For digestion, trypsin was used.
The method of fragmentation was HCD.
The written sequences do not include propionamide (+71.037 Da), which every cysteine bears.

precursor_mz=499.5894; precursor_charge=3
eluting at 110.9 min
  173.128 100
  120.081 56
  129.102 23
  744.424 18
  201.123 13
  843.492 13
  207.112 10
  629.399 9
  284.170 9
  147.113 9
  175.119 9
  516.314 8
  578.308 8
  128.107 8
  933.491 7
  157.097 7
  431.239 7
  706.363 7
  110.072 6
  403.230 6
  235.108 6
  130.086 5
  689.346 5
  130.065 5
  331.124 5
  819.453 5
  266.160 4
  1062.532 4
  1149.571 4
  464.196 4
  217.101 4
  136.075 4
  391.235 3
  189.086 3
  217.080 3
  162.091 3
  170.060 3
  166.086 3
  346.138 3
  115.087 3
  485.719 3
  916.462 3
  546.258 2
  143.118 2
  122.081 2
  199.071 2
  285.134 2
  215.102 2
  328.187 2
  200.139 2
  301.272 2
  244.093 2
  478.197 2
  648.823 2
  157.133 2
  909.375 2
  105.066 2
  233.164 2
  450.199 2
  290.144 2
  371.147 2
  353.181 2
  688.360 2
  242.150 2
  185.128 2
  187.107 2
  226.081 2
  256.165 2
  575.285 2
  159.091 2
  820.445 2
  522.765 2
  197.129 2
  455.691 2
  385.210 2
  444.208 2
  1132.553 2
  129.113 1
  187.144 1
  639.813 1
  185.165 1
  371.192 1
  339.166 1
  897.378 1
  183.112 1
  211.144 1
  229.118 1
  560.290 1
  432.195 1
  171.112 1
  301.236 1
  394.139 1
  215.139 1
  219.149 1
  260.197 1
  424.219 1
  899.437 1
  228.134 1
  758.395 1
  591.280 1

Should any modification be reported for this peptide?
Modifications to report: none.

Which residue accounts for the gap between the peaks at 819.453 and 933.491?
gap=114.038; residue=asparagine (N); residue mass=114.043

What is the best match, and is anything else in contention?
SIFSENLQFFHK
Confidence: 0.99
Close rivals: none

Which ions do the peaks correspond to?
110.07 -> immonium H, 120.08 -> immonium F, 129.10 -> y(1)-H2O, 130.09 -> y(1)-NH3, 147.11 -> y(1), 173.13 -> a(2), 183.11 -> b(2)-H2O, 189.09 -> internal SE-CO, 199.07 -> internal SE-H2O, 200.14 -> internal NL-CO, 201.12 -> b(2), 207.11 -> internal FS-CO, 217.08 -> internal SE, 226.08 -> internal EN-H2O, 228.13 -> internal NL, 235.11 -> internal FS, 242.15 -> internal LQ, 244.09 -> internal EN, 266.16 -> y(2)-H2O, 284.17 -> y(2), 285.13 -> internal FH, 331.12 -> internal SEN, 431.24 -> y(3), 444.21 -> internal SENL, 522.77 -> y(8)-H2O 2+, 546.26 -> b(5)-H2O, 575.29 -> y(9) 2+, 578.31 -> y(4), 639.81 -> y(10)-H2O 2+, 648.82 -> y(10) 2+, 689.35 -> y(5)-NH3, 706.36 -> y(5), 819.45 -> y(6), 916.46 -> y(7)-NH3, 933.49 -> y(7), 1062.53 -> y(8), 1132.55 -> y(9)-NH3, 1149.57 -> y(9)

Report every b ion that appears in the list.
b2.

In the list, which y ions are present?
y1, y2, y3, y4, y5, y6, y7, y8, y9 and y10.